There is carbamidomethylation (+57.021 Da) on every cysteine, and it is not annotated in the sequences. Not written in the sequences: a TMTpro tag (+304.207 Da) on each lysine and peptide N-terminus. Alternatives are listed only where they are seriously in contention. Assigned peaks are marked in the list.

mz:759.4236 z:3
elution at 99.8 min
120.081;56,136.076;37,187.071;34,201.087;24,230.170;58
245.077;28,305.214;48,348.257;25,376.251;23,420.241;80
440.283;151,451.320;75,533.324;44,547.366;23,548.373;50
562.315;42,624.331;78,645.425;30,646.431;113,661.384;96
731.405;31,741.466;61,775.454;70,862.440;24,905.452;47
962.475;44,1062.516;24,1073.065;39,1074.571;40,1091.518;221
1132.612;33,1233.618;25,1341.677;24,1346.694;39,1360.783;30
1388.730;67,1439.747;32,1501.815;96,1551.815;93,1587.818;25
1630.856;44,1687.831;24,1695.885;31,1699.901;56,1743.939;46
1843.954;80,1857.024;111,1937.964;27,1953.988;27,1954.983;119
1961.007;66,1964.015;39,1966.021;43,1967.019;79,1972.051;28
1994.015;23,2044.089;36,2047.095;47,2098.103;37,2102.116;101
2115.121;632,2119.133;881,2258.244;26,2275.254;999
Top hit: no peptide assigned
Precursor neutral mass: 2275.249 Da

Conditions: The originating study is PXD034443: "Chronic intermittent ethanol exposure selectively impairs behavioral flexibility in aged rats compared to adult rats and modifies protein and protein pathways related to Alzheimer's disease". The biological source of the sample is Rattus norvegicus. Sample details: material: hippocampus; time: young adult (8 weeks old at start); tmt mix: ethanol gavage and water gavage rats; fraction: 14. The enzyme used for digestion was trypsin. The mass spectrometer used for acquisition was Q Exactive HF.